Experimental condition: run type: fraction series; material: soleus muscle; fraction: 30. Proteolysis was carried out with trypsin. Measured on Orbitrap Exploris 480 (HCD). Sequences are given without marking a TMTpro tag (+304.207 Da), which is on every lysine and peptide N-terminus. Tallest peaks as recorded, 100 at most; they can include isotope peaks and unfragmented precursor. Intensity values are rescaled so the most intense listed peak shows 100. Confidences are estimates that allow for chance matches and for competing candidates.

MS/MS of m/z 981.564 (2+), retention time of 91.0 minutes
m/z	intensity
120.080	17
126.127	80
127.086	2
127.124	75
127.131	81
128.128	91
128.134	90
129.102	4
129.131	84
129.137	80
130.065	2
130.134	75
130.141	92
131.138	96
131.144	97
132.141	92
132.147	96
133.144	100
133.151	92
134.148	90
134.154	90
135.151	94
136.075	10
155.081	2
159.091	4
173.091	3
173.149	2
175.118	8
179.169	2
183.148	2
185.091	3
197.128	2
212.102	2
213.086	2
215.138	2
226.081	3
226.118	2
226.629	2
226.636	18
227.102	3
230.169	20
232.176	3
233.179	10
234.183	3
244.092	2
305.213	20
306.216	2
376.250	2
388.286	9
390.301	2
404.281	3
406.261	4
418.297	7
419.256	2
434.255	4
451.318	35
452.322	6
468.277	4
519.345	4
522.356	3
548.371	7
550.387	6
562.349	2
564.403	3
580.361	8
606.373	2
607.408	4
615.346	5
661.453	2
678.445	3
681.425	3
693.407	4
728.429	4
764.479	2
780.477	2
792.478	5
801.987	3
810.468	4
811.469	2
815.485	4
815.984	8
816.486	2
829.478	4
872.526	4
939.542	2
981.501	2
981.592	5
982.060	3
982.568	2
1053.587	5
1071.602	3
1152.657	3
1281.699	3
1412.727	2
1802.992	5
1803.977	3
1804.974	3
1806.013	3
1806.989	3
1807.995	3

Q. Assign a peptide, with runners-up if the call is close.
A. TLSSVFNVEMVK
Conf.: high

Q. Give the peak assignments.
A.
133.144	tag reporter
131.144	tag reporter
131.138	tag reporter
132.147	tag reporter
135.151	tag reporter
133.151	tag reporter
130.141	tag reporter
132.141	tag reporter
128.128	tag reporter
128.134	tag reporter
134.154	tag reporter
134.148	tag reporter
129.131	tag reporter
127.131	tag reporter
126.127	tag reporter
129.137	tag reporter
127.124	tag reporter
130.134	tag reporter
451.318	y1
305.213	intact tag
120.080	immonium F
550.387	y2
452.322	y1 M+1
1053.587	b7
792.478	b5
406.261	b1
693.407	b4
810.468	y4
519.345	b2
1281.699	b9
681.425	y3
1152.657	b8
811.469	y4 M+1
939.542	b6
764.479	a5
1412.727	b10
306.216	intact tag M+1
606.373	b3

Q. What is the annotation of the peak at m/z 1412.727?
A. It is b10 at m/z 1412.727: the first 10 residues (TLSSVFNVEM), charge 1+.

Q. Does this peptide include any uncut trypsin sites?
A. No, none.

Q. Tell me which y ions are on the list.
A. y1, y2, y3 and y4.

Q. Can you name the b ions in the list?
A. b1, b2, b3, b4, b5, b6, b7, b8, b9 and b10.